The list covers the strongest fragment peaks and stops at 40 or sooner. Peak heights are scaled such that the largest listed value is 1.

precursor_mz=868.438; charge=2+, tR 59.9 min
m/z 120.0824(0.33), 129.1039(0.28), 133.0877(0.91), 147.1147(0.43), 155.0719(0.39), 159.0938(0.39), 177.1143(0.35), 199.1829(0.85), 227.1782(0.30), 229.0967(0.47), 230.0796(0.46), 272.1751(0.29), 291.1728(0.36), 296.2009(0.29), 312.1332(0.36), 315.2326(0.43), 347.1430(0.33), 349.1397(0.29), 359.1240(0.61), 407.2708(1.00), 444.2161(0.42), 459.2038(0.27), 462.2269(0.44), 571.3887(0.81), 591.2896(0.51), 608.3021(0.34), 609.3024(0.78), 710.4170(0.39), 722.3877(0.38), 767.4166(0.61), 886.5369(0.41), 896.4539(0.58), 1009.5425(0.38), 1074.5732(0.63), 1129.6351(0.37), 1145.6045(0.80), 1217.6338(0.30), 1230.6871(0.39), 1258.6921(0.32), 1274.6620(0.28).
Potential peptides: {"DNEFTGWTDVPLTLK": "very high"}
Mods: none | Formula: C79H118N18O26 | Theoretical neutral mass: 1734.8465 Da | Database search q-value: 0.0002 | Neutral mass: 1734.861 Da
Assignments:
571.3887 → y5+
359.1240 → b3+
230.0796 → b2+
147.1147 → y1+
886.5369 → y8+
159.0938 → Imm-W
1230.6871 → y11+
1129.6351 → y10+
120.0824 → Imm-F
129.1039 → y1-H2O+

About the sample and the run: Sample details: material: bacterial cells; medium: meat simulation medium; time: exponential growth phase. The peptides come from proteins digested with trypsin. Acquisition: HCD on Q Exactive HF-X.